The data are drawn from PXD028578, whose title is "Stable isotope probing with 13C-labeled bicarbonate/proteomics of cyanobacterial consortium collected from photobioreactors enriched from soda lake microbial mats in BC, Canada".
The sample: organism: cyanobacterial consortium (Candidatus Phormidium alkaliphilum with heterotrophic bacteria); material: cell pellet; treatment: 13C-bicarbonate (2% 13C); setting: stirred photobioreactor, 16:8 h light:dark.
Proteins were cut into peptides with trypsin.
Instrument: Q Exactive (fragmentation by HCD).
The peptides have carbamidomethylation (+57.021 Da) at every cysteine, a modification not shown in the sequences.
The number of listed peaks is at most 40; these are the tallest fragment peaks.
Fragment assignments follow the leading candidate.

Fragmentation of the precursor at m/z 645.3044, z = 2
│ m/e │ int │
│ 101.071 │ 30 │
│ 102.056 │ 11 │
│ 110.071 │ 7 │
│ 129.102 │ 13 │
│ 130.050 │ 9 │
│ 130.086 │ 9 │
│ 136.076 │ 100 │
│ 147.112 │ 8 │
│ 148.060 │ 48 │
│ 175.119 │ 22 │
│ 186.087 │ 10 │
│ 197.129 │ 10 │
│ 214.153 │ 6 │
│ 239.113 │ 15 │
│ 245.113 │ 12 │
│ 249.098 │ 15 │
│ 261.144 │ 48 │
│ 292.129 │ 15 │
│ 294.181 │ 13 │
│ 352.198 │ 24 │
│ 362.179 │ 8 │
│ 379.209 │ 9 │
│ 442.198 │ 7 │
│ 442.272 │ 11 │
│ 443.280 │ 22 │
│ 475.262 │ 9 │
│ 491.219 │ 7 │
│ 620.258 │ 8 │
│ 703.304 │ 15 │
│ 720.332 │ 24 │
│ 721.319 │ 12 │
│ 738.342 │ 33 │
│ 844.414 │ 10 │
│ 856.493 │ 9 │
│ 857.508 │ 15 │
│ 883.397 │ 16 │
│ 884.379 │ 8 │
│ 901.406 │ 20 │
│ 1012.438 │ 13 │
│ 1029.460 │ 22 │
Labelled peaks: 148.060: y1 +E, 261.144: y2 +I, 379.209: b3 +QHI, 738.342: b6 +EET, 901.406: b7 +Y, 1029.460: b8 +Q, 130.050: y1-H2O, 249.098: b2-NH3, 362.179: b3-NH3, 720.332: b6-H2O, 721.319: b6-NH3, 883.397: b7-H2O, 884.379: b7-NH3, 442.198: b7-H2O++, 1012.438: b8-NH3, 101.071: a1, 292.129: int. YQ, 102.056: imm. E, 110.071: imm. H, 136.076: imm. Y
Suggested sequence: QHIEETYQIE
Confidence: 99%
Modifications: none
Calculated mass: 1288.5935 Da
Mass error: +0.5 ppm
Matched intensity: 65%
Bond coverage: 5 of 9
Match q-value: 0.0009
Measured neutral mass: 1288.594 Da
Cleavage: one end was not made by the enzyme
Residues whose order the peaks leave open: Q1-I3, E4-T6